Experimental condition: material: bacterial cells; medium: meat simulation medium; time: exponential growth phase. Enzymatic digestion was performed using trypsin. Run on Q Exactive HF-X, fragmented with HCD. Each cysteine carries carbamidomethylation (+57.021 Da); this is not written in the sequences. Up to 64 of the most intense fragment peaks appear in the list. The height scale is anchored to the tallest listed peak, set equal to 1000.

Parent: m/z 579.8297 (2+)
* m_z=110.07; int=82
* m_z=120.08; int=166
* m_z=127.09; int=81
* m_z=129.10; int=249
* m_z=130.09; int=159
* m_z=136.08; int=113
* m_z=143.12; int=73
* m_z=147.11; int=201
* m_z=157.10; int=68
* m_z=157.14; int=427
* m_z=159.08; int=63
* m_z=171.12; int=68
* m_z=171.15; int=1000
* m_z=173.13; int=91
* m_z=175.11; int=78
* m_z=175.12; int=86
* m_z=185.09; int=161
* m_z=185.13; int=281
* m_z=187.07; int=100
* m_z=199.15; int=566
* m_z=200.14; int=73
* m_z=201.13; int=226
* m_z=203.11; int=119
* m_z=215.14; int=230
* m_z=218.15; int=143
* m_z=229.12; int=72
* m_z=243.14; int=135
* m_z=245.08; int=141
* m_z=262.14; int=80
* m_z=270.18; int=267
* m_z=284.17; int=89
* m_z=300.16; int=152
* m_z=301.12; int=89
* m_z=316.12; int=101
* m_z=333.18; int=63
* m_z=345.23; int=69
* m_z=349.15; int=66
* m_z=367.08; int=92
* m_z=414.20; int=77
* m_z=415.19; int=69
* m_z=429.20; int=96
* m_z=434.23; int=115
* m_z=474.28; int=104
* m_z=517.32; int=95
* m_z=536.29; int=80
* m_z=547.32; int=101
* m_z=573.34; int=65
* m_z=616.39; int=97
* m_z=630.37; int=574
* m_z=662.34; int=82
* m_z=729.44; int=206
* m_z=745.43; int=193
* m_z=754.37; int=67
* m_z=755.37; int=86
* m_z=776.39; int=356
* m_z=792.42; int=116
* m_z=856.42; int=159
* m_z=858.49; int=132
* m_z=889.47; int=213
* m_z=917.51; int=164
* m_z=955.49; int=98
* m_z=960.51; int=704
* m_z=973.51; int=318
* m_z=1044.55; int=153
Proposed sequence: VVAINDLTDAK
Confidence: firm, 99%
Modified residues: none; Precursor error: +13.5 ppm; Matched intensity: 42%; From protein: Glyceraldehyde-3-phosphate dehydrogenase (gap, A0A2R7ZY66); Protein positions: 29-39; Taxon: Carnobacterium divergens; Neutral mass: 1157.645 Da; Cleavage: one end was not made by the enzyme
Identified fragments:
* m_z=110.07; int=82; annotation=?
* m_z=120.08; int=166; annotation=?
* m_z=127.09; int=81; annotation=?
* m_z=129.10; int=249; annotation=y(1)-H2O
* m_z=130.09; int=159; annotation=y(1)-NH3
* m_z=136.08; int=113; annotation=?
* m_z=143.12; int=73; annotation=?
* m_z=147.11; int=201; annotation=y(1)
* m_z=157.10; int=68; annotation=?
* m_z=157.14; int=427; annotation=?
* m_z=159.08; int=63; annotation=?
* m_z=171.12; int=68; annotation=?
* m_z=171.15; int=1000; annotation=a(2)
* m_z=173.13; int=91; annotation=?
* m_z=175.11; int=78; annotation=?
* m_z=175.12; int=86; annotation=?
* m_z=185.09; int=161; annotation=?
* m_z=185.13; int=281; annotation=?
* m_z=187.07; int=100; annotation=?
* m_z=199.15; int=566; annotation=b(2)
* m_z=200.14; int=73; annotation=y(2)-H2O
* m_z=201.13; int=226; annotation=y(2)-NH3
* m_z=203.11; int=119; annotation=?
* m_z=215.14; int=230; annotation=?
* m_z=218.15; int=143; annotation=y(2)
* m_z=229.12; int=72; annotation=?
* m_z=243.14; int=135; annotation=?
* m_z=245.08; int=141; annotation=?
* m_z=262.14; int=80; annotation=?
* m_z=270.18; int=267; annotation=b(3)
* m_z=284.17; int=89; annotation=?
* m_z=300.16; int=152; annotation=?
* m_z=301.12; int=89; annotation=?
* m_z=316.12; int=101; annotation=?
* m_z=333.18; int=63; annotation=y(3)
* m_z=345.23; int=69; annotation=?
* m_z=349.15; int=66; annotation=?
* m_z=367.08; int=92; annotation=?
* m_z=414.20; int=77; annotation=internal AIND
* m_z=415.19; int=69; annotation=?
* m_z=429.20; int=96; annotation=?
* m_z=434.23; int=115; annotation=y(4)
* m_z=474.28; int=104; annotation=?
* m_z=517.32; int=95; annotation=?
* m_z=536.29; int=80; annotation=?
* m_z=547.32; int=101; annotation=y(5)
* m_z=573.34; int=65; annotation=?
* m_z=616.39; int=97; annotation=?
* m_z=630.37; int=574; annotation=?
* m_z=662.34; int=82; annotation=y(6)
* m_z=729.44; int=206; annotation=?
* m_z=745.43; int=193; annotation=?
* m_z=754.37; int=67; annotation=?
* m_z=755.37; int=86; annotation=?
* m_z=776.39; int=356; annotation=y(7)
* m_z=792.42; int=116; annotation=?
* m_z=856.42; int=159; annotation=?
* m_z=858.49; int=132; annotation=?
* m_z=889.47; int=213; annotation=y(8)
* m_z=917.51; int=164; annotation=?
* m_z=955.49; int=98; annotation=?
* m_z=960.51; int=704; annotation=y(9)
* m_z=973.51; int=318; annotation=?
* m_z=1044.55; int=153; annotation=?